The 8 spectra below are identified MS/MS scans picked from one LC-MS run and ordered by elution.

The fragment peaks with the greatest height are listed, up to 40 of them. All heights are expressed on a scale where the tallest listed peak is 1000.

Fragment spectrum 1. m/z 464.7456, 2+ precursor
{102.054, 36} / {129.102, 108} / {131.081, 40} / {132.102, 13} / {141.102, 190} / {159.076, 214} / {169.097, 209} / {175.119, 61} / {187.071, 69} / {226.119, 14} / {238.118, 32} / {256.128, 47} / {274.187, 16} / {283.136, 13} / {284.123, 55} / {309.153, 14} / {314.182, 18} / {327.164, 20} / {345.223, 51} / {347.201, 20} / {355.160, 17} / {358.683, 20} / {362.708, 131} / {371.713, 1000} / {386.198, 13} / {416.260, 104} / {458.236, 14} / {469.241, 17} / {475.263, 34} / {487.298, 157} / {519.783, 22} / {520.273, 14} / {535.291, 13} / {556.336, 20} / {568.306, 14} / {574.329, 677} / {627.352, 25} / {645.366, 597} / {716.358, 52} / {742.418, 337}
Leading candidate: DAPASAAAVR
Est. probability: 99%
PTMs: none
Intensity explained: 89%
Protein match: Aflatoxin B1 aldehyde reductase member 2 (AKR7A2, O43488)
Protein positions: 52-61
Protein's organism: Homo sapiens
Measured neutral mass: 927.477 Da
Assigned peaks: 175.119 (y1) | 274.187 (y2) | 345.223 (y3) | 416.260 (y4) | 487.298 (y5) | 574.329 (y6) | 645.366 (y7) | 742.418 (y8) | 371.713 (y8 2+) | 187.071 (b2) | 284.123 (b3) | 355.160 (b4) | 627.352 (y7-H2O) | 314.182 (y7-H2O 2+) | 362.708 (y8-H2O 2+) | 159.076 (a2) | 256.128 (a3) | 327.164 (a4) | 141.102 (int(AP-CO)) | 169.097 (int(AP)) | 469.241 (int(PASAAA))

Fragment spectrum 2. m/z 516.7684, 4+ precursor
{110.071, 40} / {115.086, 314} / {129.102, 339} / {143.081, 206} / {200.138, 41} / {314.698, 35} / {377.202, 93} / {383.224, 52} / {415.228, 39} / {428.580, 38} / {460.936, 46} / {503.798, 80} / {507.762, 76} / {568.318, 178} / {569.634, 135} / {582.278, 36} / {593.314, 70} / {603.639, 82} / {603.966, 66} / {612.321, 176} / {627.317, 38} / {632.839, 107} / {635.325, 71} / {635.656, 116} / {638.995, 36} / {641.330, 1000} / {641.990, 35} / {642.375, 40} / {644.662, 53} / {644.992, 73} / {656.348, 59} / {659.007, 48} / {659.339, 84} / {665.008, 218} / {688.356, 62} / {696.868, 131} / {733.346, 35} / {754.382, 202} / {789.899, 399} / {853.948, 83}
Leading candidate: AASGAKADQEEQIHPRSRL
Est. probability: 99%
PTMs: none
Intensity explained: 72%
Protein match: LIM domain and actin-binding protein 1 (LIMA1, Q9UHB6)
Protein positions: 112-130
Protein's organism: Homo sapiens
Measured neutral mass: 2063.044 Da
Assigned peaks: 314.698 (y5 2+) | 383.224 (y6 2+) | 503.798 (y8 2+) | 568.318 (y9 2+) | 632.839 (y10 2+) | 696.868 (y11 2+) | 754.382 (y12 2+) | 789.899 (y13 2+) | 853.948 (y14 2+) | 569.634 (y14 3+) | 593.314 (y15 3+) | 612.321 (y16 3+) | 641.330 (y17 3+) | 665.008 (y18 3+) | 143.081 (b2) | 644.992 (b18 3+) | 688.356 (y11-NH3 2+) | 115.086 (a2) | 200.138 (int(AK)) | 110.071 (imm. H)

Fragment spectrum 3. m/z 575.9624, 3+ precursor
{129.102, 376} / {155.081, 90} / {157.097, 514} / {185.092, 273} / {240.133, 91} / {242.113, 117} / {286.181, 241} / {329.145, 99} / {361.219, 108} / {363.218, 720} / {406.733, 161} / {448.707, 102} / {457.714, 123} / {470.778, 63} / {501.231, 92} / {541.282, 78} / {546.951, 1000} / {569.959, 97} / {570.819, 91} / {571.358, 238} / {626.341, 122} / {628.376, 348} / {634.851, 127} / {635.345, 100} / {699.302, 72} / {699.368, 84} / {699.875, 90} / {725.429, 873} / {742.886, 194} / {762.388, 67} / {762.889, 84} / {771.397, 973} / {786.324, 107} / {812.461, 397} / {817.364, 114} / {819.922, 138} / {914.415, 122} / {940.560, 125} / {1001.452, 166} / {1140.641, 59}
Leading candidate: SPGSEQAEKSPGPIVSR
Est. probability: 99%
PTMs: none
Intensity explained: 91%
Protein match: Zinc finger C3HC-type protein 1 (ZC3HC1, Q86WB0)
Protein positions: 335-351
Protein's organism: Homo sapiens
Measured neutral mass: 1724.865 Da
Assigned peaks: 361.219 (y3) | 571.358 (y5) | 286.181 (y5 2+) | 628.376 (y6) | 725.429 (y7) | 363.218 (y7 2+) | 812.461 (y8) | 406.733 (y8 2+) | 940.560 (y9) | 470.778 (y9 2+) | 1140.641 (y11) | 570.819 (y11 2+) | 634.851 (y12 2+) | 699.368 (y13 2+) | 742.886 (y14 2+) | 771.397 (y15 2+) | 819.922 (y16 2+) | 546.951 (y16 3+) | 185.092 (b2) | 242.113 (b3) | 329.145 (b4) | 786.324 (b8) | 914.415 (b9) | 457.714 (b9 2+) | 1001.452 (b10) | 501.231 (b10 2+) | 626.341 (y12-NH3 2+) | 762.388 (y15-H2O 2+) | 762.889 (y15-NH3 2+) | 448.707 (b9-H2O 2+) | 157.097 (a2) | 569.959 (p-H2O 3+) | 155.081 (int(PG)) | 699.875 (y13 2+ M+1)

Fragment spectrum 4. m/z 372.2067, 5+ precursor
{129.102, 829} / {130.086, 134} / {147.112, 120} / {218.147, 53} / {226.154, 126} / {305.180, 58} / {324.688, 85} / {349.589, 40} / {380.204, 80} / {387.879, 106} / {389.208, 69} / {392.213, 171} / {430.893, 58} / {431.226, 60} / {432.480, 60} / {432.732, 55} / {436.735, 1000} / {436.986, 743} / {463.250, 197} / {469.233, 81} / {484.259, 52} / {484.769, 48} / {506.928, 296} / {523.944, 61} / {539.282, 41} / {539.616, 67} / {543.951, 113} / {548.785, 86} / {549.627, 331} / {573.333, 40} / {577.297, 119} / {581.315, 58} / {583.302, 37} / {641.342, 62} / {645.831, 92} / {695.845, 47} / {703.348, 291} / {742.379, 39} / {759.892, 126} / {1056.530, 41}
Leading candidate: LPKLDELRDEGKASSAK
Est. probability: 99%
PTMs: none
Intensity explained: 55%
Protein match: Albumin (ALB, P02768)
Protein positions: 203-219
Protein's organism: Homo sapiens
Measured neutral mass: 1855.997 Da
Assigned peaks: 147.112 (y1) | 218.147 (y2) | 305.180 (y3) | 392.213 (y4) | 463.250 (y5) | 324.688 (y7 2+) | 389.208 (y8 2+) | 581.315 (y11 2+) | 387.879 (y11 3+) | 645.831 (y12 2+) | 430.893 (y12 3+) | 703.348 (y13 2+) | 469.233 (y13 3+) | 759.892 (y14 2+) | 506.928 (y14 3+) | 549.627 (y15 3+) | 349.589 (y16 5+) | 129.102 (y1-H2O) | 130.086 (y1-NH3) | 573.333 (y6-H2O) | 380.204 (y8-H2O 2+) | 431.226 (y12 3+ M+1)

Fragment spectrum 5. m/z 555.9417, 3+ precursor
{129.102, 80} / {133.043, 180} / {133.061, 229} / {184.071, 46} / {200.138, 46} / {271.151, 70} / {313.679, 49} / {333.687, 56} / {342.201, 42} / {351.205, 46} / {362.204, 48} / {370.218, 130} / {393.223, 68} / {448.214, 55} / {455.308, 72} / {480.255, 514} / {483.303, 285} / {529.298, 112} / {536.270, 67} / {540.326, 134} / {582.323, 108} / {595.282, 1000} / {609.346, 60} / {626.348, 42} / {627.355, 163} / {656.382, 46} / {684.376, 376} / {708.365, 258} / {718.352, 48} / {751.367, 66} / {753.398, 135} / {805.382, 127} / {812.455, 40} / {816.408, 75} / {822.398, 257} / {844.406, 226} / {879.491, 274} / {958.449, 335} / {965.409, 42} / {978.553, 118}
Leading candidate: NRVIGSGC[Carbamidomethyl]NLDSARF
Est. probability: 99%
PTMs: carbamidomethylation on C8
Intensity explained: 70%
Measured neutral mass: 1664.803 Da
Assigned peaks: 393.223 (y3) | 480.255 (y4) | 595.282 (y5) | 708.365 (y6) | 271.151 (b2) | 370.218 (b3) | 483.303 (b4) | 540.326 (b5) | 627.355 (b6) | 684.376 (b7) | 844.406 (b8) | 958.449 (b9) | 536.270 (b10 2+) | 805.382 (y7-NH3) | 965.409 (y8-NH3) | 609.346 (b6-H2O) | 333.687 (b7-H2O 2+) | 455.308 (a4) | 656.382 (a7) | 816.408 (a8) | 133.043 (imm. C(cam))

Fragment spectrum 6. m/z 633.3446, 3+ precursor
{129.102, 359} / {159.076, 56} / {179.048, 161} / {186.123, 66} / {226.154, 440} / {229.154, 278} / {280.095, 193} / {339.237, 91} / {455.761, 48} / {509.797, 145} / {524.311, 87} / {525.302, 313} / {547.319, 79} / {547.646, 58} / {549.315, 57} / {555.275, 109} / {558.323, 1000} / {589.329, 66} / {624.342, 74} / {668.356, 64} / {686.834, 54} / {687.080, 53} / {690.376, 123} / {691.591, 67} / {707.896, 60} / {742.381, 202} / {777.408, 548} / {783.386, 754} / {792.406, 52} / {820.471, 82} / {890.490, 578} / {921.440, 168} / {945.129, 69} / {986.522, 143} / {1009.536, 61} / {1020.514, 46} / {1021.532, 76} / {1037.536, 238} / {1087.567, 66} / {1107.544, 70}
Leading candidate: [Acetyl]-SEPKAIDPKLSTTDRVV
Est. probability: 99%
PTMs: acetylation on the N-terminus
Intensity explained: 62%
Protein match: Protein phosphatase 3 catalytic subunit alpha (PPP3CA, Q08209)
Protein positions: 2-18
Protein's organism: Homo sapiens
Measured neutral mass: 1897.012 Da
Assigned peaks: 589.329 (y5) | 690.376 (y6) | 777.408 (y7) | 890.490 (y8) | 509.797 (y9 2+) | 558.323 (y10 2+) | 707.896 (y13 2+) | 820.471 (y15 2+) | 547.319 (y15 3+) | 555.275 (b5) | 668.356 (b6) | 783.386 (b7) | 549.315 (y10-H2O 2+) | 226.154 (int(PK)) | 339.237 (int(PKL)) | 525.302 (int(PKAID))

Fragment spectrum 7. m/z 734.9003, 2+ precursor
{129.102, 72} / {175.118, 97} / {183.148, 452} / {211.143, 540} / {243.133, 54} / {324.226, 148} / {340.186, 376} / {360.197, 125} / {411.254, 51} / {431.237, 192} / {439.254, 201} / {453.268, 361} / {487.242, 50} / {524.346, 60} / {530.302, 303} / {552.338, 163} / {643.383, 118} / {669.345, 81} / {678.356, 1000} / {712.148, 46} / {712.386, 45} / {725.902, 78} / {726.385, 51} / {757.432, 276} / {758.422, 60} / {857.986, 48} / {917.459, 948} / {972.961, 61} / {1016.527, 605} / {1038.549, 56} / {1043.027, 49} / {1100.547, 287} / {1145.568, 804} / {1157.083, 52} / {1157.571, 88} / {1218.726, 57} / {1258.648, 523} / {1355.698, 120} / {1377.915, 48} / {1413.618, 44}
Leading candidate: LPLEVC[Carbamidomethyl]NIVAGQR
Est. probability: 99%
PTMs: carbamidomethylation on C6
Intensity explained: 88%
Measured neutral mass: 1467.786 Da
Assigned peaks: 175.118 (y1) | 360.197 (y3) | 431.237 (y4) | 530.302 (y5) | 643.383 (y6) | 757.432 (y7) | 917.459 (y8) | 1016.527 (y9) | 1145.568 (y10) | 1258.648 (y11) | 1355.698 (y12) | 678.356 (y12 2+) | 211.143 (b2) | 324.226 (b3) | 453.268 (b4) | 552.338 (b5) | 1038.549 (b9) | 669.345 (y12-H2O 2+) | 183.148 (a2) | 524.346 (a5) | 725.902 (p-H2O 2+) | 726.385 (p-NH3 2+) | 243.133 (int(LE)) | 340.186 (int(PLE)) | 439.254 (int(PLEV))

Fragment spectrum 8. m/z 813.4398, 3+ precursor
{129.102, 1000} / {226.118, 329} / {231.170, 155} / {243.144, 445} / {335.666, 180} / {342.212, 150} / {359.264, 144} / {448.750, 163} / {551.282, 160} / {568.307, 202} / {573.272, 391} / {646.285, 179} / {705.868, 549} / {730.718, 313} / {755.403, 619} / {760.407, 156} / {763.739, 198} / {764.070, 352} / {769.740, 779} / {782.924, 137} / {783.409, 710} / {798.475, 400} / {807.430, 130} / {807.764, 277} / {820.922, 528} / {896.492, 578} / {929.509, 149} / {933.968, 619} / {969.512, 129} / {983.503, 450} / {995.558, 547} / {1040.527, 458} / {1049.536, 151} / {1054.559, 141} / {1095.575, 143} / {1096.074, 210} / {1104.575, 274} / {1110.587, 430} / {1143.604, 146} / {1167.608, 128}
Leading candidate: NRSNTPILVDGKDVMPEVNKVL
Est. probability: 99%
PTMs: none
Intensity explained: 70%
Protein match: Glucose-6-phosphate isomerase (GPI, P06744)
Protein positions: 105-126
Protein's organism: Homo sapiens
Measured neutral mass: 2437.298 Da
Assigned peaks: 231.170 (y2) | 359.264 (y3) | 798.475 (y7) | 929.509 (y8) | 1143.604 (y10) | 573.272 (b5) | 335.666 (b6 2+) | 783.409 (b7) | 896.492 (b8) | 448.750 (b8 2+) | 995.558 (b9) | 1110.587 (b10) | 1167.608 (b11) | 705.868 (b13 2+) | 755.403 (b14 2+) | 820.922 (b15 2+) | 933.968 (b17 2+) | 983.503 (b18 2+) | 1040.527 (b19 2+) | 1104.575 (b20 2+) | 1095.575 (b20-H2O 2+) | 807.430 (p-H2O 3+) | 807.764 (p-NH3 3+) | 243.144 (int(NK)) | 342.212 (int(VNK)) | 568.307 (int(PEVNK)) | 1096.074 (b20-H2O 2+ M+1)

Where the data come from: The sample comes from Homo sapiens. Note that fragmentation was by HCD.